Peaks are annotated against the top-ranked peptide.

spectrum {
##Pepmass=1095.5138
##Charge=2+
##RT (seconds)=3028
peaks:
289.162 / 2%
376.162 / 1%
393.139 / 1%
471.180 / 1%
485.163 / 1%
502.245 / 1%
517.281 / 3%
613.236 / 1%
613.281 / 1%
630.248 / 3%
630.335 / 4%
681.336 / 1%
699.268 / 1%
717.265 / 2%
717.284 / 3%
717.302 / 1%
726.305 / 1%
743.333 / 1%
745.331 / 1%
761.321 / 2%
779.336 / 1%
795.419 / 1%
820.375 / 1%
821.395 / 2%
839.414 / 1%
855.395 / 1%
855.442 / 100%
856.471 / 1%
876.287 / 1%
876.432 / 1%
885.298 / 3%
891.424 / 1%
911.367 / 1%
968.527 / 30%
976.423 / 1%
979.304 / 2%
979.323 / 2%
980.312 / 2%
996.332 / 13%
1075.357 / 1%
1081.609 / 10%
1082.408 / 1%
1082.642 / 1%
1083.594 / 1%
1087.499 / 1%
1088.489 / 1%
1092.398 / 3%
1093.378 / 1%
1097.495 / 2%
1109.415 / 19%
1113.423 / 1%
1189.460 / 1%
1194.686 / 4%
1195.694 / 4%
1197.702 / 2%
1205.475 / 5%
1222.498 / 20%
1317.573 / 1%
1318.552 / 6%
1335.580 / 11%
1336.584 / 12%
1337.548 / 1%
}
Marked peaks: 289.162 [y2] | 630.335 [y5] | 855.442 [y7] | 968.527 [y8] | 1081.609 [y9] | 1194.686 [y10] | 630.248 [b6] | 717.284 [b7] | 996.332 [b9] | 1109.415 [b10] | 1222.498 [b11] | 1335.580 [b12] | 699.268 [b7-H2O] | 979.304 [b9-NH3] | 1092.398 [b10-NH3] | 1205.475 [b11-NH3] | 1317.573 [b12-H2O] | 1318.552 [b12-NH3] | 681.336 [int PQNQVN] | 980.312 [b9-NH3 M+1] | 1195.694 [y10 M+1] | 1336.584 [b12 M+1]
Putative peptide: NTNDANSC(triox)QIIIPQNQVNR - about even, 40%

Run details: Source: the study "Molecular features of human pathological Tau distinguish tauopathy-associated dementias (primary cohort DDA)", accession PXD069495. Sampled organism(s): Homo sapiens. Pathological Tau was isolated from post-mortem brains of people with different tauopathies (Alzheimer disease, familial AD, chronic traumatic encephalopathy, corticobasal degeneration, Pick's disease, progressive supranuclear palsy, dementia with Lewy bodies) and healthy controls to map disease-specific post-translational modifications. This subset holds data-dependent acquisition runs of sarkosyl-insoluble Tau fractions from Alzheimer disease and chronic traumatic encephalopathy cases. Experimental condition: material: cerebral cortex; clinical group: chronic traumatic encephalopathy; extract: sarkosyl-insoluble fraction. Protease for the digest: trypsin. Data acquired on timsTOF Pro.